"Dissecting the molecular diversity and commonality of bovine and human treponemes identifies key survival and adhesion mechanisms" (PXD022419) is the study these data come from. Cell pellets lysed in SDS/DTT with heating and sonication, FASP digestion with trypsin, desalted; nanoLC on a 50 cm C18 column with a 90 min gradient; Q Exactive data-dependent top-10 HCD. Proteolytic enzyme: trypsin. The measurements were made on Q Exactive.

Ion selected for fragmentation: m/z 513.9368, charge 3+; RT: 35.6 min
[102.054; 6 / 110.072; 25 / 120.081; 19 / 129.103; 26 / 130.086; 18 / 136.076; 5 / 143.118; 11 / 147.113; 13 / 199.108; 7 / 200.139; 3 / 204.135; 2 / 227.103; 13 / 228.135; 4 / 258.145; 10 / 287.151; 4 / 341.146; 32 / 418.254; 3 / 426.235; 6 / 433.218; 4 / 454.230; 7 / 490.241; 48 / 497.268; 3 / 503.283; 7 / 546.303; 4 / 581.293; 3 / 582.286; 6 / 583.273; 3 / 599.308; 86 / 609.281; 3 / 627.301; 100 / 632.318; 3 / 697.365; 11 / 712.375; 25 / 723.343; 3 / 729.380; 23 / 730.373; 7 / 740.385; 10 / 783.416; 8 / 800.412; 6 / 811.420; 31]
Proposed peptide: FRADHLAPENLEK 0.99
Modified residues: none
Backbone bonds with an ion: 6 of 12
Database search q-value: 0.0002
Precursor neutral mass: 1538.789 Da
Explained peaks: y1 147.113, y4 503.283, y6 729.380, y7 800.412, b4 490.241, b5 627.301, b6 740.385, b7 811.420, y1-H2O 129.103, y1-NH3 130.086, y2-H2O 258.145, b2-NH3 287.151, a5 599.308, internal PE-CO 199.108, internal NL-CO 200.139, internal PE 227.103, internal NL 228.135, internal PEN 341.146, internal PENL 454.230, internal PENLE 583.273, immonium E 102.054, immonium H 110.072, immonium F 120.081